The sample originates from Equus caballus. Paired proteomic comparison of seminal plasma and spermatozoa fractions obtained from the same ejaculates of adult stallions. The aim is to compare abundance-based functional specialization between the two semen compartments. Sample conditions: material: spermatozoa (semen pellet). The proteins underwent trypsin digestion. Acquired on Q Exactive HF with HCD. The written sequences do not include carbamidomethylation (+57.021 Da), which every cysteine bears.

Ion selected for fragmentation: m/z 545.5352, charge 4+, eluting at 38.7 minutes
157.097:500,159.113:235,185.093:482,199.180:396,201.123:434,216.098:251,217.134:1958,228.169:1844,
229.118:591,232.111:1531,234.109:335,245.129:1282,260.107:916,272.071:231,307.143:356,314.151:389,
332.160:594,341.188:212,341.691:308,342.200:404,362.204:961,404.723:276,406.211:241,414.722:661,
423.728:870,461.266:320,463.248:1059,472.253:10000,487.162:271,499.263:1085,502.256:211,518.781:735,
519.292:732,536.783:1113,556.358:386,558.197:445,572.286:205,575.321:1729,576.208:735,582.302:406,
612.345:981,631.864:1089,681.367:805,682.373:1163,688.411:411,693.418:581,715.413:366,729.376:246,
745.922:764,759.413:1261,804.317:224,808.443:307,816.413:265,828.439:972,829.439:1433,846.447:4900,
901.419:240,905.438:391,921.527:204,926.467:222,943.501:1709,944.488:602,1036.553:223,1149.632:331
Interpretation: ECSQALDLILDIDHGRPVK
Estimated confidence: 0.99
Other possibilities: none in contention
Chemical formula: C93H155N27O31S; Backbone bonds with an ion: 10 of 18; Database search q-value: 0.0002; Species: Equus caballus; Measured neutral mass: 2178.112 Da; Order not shown by the fragments: E1-A5, G15-K19
Marked peaks:
y2-H2O+: 228.17
y10++: 575.32
y11++: 631.86
y13++: 745.92
y9++: 518.78
b5+: 576.21
y6+: 693.42
b5-H2O+: 558.20
y12++: 688.41
y5+: 556.36
y10+: 1149.63
y8++: 461.27
y7+: 808.44
y7++: 404.72
b4-H2O+: 487.16
b2-H2O+: 272.07
b7+: 804.32
y9+: 1036.55
y8+: 921.53